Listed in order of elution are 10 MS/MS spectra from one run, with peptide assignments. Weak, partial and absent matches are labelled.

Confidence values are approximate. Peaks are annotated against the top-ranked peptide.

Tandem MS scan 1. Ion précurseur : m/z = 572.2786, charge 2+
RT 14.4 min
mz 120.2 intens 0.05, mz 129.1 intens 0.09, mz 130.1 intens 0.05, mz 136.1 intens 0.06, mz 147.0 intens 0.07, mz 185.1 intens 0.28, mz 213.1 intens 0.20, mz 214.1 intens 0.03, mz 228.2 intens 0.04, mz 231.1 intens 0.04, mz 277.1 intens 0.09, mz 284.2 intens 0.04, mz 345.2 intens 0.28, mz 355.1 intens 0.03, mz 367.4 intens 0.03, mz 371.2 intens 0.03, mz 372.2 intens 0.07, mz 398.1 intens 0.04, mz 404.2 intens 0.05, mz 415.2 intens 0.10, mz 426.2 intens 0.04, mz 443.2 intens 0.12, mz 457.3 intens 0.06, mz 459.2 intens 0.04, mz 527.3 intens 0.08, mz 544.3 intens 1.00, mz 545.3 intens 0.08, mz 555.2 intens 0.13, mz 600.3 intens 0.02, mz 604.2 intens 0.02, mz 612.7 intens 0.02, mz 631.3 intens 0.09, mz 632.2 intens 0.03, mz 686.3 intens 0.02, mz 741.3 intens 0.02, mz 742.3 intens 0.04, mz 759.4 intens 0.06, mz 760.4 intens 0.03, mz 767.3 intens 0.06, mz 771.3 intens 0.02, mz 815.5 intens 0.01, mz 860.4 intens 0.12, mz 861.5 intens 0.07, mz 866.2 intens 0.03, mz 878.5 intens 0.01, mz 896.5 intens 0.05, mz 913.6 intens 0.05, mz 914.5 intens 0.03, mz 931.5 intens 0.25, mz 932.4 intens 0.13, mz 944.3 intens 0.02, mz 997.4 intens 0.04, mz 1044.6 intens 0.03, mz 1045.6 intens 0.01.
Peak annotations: no ion series assigned
Leading candidate: unidentified
Measured neutral mass: 1142.543 Da

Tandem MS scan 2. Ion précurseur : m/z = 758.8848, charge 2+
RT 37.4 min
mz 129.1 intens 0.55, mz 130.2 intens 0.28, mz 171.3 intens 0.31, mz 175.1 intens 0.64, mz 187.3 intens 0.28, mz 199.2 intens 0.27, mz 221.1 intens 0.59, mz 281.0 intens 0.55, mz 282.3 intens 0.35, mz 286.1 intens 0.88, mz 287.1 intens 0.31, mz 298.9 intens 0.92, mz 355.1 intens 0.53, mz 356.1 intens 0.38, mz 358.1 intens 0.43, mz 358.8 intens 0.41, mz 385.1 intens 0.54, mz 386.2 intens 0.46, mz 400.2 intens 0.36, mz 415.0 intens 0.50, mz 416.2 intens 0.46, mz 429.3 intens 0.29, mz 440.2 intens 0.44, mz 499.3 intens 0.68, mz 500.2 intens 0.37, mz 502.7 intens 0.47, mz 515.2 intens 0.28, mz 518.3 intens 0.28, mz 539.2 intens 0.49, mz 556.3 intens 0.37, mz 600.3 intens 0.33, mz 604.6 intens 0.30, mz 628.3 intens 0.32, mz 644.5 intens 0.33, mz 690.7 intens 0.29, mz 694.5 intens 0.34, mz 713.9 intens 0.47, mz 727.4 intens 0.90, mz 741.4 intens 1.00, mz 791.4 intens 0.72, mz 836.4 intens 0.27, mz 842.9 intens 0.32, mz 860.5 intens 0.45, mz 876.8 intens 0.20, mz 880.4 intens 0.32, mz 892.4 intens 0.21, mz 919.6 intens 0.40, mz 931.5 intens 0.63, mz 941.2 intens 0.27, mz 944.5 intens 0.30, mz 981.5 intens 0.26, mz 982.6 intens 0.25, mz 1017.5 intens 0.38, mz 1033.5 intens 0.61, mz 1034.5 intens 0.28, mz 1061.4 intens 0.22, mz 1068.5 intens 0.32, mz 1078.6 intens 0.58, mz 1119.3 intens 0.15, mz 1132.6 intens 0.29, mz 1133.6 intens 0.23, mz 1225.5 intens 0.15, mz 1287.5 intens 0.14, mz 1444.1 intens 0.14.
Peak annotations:
y1 +R 175.1
y7 791.4
y8 +Q 919.6
y9 +N 1033.5
y10 +V 1132.6
b3 +VGE 286.1
b4 +V 385.1
a2 129.1
y9 M+1 1034.5
y10 M+1 1133.6
Leading candidate: VGEVVNQPMM[+15.9949]VAAR, 65% or VGEVVNQPM[+15.9949]MVAAR, 35%
Protein's organism: Xenopus laevis; Measured neutral mass: 1515.755 Da

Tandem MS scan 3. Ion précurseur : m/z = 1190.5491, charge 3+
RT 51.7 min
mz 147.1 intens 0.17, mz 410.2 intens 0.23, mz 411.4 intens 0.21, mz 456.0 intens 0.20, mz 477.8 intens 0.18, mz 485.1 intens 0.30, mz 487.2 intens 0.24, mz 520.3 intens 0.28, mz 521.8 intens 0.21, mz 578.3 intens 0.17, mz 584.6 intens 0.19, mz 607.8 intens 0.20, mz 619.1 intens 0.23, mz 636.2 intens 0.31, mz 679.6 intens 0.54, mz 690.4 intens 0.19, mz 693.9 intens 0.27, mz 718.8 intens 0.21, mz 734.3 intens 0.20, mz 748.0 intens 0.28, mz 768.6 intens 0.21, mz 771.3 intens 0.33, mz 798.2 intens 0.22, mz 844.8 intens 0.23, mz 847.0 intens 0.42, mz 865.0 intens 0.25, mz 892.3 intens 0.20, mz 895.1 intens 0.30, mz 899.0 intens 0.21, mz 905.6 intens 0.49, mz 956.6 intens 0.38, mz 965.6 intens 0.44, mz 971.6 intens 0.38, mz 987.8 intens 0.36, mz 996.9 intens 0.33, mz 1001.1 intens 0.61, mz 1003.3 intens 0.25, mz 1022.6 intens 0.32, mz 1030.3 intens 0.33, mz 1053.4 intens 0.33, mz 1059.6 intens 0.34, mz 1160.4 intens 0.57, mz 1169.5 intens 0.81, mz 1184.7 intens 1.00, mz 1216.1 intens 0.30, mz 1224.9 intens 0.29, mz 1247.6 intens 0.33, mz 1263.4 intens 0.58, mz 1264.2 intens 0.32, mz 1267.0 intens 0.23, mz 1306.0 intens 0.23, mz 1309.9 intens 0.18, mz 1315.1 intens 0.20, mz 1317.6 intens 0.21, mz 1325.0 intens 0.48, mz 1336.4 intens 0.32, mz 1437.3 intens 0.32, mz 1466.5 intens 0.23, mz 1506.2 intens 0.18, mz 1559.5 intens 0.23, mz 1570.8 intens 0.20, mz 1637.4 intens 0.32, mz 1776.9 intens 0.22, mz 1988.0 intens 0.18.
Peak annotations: no ion series assigned
Leading candidate: not identified
Measured neutral mass: 3568.625 Da

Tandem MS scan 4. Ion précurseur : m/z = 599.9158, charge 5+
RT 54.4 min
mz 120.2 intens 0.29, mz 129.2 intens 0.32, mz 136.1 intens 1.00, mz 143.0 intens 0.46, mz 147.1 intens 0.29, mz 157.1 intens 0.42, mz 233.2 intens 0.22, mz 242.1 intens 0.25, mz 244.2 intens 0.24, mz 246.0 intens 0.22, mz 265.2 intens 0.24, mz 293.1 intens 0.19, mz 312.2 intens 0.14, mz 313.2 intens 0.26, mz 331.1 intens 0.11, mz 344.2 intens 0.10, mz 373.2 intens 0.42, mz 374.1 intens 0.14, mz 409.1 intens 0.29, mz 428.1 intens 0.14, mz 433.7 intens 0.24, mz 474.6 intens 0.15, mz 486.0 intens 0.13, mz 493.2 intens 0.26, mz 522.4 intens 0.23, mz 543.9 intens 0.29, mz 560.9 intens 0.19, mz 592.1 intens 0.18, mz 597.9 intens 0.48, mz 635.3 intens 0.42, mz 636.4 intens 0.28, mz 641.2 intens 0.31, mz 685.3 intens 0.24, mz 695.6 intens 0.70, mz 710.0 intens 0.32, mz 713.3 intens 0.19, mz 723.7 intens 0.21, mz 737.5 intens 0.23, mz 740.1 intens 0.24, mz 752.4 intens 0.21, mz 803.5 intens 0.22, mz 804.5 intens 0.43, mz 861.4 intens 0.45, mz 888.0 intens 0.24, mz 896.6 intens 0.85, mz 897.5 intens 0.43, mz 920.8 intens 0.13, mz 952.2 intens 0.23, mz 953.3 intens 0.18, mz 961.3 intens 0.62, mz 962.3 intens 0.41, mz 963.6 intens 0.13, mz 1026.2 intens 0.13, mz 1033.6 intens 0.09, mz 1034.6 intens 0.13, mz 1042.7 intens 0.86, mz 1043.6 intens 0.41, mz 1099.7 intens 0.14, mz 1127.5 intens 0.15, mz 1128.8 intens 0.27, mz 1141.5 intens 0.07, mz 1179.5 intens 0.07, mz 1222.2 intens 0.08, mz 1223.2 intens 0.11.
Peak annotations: no ion series assigned
Leading candidate: no reliable match
Measured neutral mass: 2994.543 Da

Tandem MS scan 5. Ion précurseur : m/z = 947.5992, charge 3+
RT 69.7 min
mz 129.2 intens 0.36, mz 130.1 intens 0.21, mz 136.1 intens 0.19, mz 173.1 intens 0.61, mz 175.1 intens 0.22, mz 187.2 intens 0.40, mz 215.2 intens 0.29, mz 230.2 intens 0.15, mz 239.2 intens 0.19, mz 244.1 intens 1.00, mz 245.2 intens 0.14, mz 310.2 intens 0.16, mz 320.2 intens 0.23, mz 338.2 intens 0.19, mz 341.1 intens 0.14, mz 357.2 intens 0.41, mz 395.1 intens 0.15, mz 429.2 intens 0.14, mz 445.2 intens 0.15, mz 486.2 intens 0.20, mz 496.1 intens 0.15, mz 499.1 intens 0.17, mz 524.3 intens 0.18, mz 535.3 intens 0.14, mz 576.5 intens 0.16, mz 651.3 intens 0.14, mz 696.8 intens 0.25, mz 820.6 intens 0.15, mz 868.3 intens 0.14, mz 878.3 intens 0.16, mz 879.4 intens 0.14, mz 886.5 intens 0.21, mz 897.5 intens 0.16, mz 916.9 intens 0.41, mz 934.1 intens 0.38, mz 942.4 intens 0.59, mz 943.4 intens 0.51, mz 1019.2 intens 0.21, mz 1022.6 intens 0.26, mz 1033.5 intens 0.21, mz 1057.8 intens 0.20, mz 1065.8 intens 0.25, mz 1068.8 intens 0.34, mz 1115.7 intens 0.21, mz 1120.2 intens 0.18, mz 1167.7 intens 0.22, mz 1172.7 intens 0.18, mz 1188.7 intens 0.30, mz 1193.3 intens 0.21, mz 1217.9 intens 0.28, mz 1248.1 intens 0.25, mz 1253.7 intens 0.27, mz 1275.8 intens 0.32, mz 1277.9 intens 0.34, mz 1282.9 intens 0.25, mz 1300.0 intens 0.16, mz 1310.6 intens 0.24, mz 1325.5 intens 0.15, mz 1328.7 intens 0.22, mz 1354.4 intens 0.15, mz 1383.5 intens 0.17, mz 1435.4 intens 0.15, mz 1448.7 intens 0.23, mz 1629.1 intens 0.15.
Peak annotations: no ion series assigned
Leading candidate: not identified
Measured neutral mass: 2839.776 Da

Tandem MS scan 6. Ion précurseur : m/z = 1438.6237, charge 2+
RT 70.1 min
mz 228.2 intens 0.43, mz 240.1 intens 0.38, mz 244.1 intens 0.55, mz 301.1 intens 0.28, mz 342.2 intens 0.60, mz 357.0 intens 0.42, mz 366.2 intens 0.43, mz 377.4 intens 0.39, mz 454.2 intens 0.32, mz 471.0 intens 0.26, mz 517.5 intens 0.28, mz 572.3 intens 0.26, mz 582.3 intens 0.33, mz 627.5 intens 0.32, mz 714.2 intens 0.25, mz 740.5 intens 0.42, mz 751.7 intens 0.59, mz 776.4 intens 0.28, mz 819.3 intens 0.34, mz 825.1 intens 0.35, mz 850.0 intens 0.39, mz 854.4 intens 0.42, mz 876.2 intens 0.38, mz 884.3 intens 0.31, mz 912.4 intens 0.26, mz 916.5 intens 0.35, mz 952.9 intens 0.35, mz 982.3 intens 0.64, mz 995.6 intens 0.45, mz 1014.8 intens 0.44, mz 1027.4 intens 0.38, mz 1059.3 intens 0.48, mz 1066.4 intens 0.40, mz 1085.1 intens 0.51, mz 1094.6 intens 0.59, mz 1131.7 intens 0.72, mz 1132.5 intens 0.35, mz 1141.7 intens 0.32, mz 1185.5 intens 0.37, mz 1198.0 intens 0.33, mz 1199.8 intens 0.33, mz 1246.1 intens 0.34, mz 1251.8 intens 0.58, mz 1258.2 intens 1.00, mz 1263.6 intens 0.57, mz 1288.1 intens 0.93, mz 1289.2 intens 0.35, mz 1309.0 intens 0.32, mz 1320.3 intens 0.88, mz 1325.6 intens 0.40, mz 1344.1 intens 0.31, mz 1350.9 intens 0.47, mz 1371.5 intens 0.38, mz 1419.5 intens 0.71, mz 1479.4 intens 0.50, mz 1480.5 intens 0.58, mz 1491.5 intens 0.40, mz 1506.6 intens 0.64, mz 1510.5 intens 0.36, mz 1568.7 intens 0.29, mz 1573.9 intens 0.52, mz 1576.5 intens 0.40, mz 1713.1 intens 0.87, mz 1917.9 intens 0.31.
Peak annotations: no ion series assigned
Leading candidate: no confident match
Measured neutral mass: 2875.233 Da

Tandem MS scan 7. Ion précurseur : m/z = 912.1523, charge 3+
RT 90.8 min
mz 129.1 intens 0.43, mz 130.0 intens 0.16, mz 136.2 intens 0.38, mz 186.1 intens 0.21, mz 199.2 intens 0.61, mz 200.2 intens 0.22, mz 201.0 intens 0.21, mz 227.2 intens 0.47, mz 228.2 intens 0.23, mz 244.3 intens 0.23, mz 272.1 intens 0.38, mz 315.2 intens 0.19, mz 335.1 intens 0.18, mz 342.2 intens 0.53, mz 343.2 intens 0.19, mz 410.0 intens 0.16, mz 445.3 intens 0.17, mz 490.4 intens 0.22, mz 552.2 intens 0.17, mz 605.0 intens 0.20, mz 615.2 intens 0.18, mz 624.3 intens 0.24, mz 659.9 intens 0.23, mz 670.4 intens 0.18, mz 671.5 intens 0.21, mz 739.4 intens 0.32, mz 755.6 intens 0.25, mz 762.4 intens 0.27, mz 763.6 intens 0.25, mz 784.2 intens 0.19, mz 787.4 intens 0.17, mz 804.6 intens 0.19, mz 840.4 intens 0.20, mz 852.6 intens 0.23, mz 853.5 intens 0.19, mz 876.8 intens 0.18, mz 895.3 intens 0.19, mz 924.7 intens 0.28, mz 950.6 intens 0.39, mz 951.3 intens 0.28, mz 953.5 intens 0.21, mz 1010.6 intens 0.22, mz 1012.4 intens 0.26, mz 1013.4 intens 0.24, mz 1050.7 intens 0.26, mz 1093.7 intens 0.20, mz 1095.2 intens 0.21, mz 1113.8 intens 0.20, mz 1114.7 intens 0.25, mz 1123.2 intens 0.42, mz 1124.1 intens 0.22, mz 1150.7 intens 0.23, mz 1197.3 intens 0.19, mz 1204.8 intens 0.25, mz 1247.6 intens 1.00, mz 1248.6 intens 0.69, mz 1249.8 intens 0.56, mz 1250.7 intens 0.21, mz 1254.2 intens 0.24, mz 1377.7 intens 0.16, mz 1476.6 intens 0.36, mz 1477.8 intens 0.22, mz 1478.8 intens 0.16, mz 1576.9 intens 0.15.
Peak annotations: no ion series assigned
Leading candidate: not identified
Measured neutral mass: 2733.435 Da

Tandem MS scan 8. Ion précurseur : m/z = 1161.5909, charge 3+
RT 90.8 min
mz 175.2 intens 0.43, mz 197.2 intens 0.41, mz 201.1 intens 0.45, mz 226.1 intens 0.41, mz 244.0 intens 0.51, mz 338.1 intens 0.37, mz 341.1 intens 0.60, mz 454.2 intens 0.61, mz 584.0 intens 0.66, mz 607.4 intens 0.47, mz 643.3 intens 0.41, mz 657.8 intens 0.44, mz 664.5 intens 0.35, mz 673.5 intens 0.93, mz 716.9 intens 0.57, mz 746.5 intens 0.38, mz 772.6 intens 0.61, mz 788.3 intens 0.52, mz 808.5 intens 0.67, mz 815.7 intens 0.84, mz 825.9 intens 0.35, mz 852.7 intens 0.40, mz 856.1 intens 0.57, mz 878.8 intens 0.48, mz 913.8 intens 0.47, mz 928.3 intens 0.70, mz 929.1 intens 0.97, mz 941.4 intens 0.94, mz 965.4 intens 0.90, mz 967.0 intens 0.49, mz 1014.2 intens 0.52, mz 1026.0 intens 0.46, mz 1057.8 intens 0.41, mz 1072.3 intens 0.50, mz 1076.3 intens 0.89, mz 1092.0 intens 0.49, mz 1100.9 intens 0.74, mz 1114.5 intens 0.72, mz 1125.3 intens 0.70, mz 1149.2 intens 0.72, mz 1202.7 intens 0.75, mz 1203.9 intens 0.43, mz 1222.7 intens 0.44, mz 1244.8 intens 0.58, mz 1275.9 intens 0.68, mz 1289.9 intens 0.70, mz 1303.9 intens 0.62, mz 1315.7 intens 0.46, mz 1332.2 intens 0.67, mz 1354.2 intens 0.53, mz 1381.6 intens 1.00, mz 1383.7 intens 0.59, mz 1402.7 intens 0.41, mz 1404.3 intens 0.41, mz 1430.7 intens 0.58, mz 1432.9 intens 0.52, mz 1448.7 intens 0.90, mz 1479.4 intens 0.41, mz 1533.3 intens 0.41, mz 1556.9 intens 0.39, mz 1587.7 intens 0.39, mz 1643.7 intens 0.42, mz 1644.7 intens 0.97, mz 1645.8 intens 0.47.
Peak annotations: no ion series assigned
Leading candidate: none found
Measured neutral mass: 3481.751 Da

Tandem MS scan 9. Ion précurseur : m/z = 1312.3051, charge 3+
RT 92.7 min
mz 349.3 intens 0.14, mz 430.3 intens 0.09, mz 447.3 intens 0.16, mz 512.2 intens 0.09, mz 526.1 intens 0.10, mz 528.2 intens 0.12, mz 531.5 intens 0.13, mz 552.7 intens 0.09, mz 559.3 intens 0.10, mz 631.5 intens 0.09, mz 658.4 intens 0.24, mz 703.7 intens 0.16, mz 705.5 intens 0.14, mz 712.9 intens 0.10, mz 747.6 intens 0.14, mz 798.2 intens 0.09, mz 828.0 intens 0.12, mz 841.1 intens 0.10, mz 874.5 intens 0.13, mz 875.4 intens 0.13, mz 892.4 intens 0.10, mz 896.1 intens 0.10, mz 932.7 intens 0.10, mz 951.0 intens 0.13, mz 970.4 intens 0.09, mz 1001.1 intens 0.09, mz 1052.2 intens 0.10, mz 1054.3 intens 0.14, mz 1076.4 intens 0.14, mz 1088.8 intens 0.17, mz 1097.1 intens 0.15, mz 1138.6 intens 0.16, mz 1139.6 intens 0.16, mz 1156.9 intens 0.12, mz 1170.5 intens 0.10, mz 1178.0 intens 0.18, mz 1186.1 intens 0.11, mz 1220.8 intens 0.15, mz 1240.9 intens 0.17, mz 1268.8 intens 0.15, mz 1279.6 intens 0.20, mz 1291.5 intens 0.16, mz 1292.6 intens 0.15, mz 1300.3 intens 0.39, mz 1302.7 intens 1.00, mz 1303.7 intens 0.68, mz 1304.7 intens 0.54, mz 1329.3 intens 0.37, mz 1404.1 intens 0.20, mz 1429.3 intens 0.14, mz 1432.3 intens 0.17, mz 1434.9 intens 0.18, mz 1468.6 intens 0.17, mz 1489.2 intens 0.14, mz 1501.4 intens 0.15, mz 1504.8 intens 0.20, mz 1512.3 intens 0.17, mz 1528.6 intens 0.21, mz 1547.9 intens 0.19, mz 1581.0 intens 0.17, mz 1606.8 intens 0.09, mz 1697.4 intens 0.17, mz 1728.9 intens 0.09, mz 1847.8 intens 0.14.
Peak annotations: no ion series assigned
Leading candidate: unknown
Measured neutral mass: 3933.893 Da

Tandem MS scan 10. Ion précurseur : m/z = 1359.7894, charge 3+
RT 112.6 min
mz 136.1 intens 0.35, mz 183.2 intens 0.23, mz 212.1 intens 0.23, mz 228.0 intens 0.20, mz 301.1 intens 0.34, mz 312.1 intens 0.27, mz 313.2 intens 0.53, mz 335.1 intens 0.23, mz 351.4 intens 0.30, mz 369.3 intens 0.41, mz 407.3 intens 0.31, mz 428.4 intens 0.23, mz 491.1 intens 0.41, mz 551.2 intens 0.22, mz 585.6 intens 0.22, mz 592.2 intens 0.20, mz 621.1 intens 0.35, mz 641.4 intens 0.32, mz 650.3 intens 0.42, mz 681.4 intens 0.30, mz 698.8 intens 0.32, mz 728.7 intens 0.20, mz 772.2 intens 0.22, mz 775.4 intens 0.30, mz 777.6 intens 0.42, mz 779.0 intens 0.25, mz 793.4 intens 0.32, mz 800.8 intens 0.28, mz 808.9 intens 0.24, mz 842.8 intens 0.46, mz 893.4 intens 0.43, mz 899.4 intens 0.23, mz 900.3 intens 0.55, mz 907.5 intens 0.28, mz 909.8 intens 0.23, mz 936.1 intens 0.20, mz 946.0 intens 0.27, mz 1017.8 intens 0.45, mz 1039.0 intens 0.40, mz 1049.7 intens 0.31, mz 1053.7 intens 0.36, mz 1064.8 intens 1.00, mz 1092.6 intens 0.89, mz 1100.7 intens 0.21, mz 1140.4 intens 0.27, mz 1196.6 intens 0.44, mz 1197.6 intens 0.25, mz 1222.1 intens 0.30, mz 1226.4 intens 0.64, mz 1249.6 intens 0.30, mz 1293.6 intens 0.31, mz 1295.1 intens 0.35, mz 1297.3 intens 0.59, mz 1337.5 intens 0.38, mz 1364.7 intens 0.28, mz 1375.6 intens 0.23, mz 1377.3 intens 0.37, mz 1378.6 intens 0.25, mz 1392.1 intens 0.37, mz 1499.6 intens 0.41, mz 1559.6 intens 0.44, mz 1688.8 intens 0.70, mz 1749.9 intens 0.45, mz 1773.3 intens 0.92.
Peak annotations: no ion series assigned
Leading candidate: no reliable match
Measured neutral mass: 4076.346 Da

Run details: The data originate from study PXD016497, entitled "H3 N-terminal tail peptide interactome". The biological source of the sample is Xenopus laevis. The sample: material: egg extract; extract: biotinylated H3.3 N-terminal tail peptide pull-down, streptavidin beads. enzyme=trypsin. Measured on Orbitrap Fusion (HCD). Expect fragment mass errors of up to 0.5 m/z.